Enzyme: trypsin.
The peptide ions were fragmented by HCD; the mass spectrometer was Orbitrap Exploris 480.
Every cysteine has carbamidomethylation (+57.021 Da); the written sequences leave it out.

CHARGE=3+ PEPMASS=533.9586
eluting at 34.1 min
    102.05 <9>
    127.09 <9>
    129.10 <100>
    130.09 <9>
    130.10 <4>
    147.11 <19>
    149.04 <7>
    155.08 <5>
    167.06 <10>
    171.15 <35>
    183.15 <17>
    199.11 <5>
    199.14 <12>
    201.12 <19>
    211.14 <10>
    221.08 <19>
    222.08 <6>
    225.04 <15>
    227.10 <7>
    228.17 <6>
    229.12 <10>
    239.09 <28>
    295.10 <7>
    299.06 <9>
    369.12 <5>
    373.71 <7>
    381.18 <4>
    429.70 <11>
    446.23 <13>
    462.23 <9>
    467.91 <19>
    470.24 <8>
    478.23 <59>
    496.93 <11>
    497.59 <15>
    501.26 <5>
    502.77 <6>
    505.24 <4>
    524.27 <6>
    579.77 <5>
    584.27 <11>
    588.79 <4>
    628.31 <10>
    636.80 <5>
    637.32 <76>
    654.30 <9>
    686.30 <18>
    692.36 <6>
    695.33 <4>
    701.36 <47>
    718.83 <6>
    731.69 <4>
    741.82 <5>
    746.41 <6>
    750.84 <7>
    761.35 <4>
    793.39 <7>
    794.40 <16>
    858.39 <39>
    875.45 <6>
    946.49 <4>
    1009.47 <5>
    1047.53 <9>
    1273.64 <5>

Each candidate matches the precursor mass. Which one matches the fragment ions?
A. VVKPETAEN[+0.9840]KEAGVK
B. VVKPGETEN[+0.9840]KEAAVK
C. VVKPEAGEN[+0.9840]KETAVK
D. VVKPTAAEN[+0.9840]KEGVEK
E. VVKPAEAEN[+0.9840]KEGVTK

A, namely VVKPETAEN[+0.9840]KEAGVK.

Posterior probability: 90%
Labelled peaks: 102.05 imm. E | 129.10 y1-H2O | 130.09 y1-NH3 | 147.11 y1 | 171.15 a2 | 199.14 b2 | 228.17 y2-H2O | 373.71 y7²⁺ | 467.91 y13³⁺ | 524.27 y10²⁺ | 579.77 y11-H2O²⁺ | 588.79 y11²⁺ | 628.31 y12-H2O²⁺ | 637.32 y12²⁺ | 692.36 y13-H2O²⁺ | 701.36 y13²⁺ | 746.41 y7 | 875.45 y8 | 946.49 y9 | 1047.53 y10 | 1273.64 y12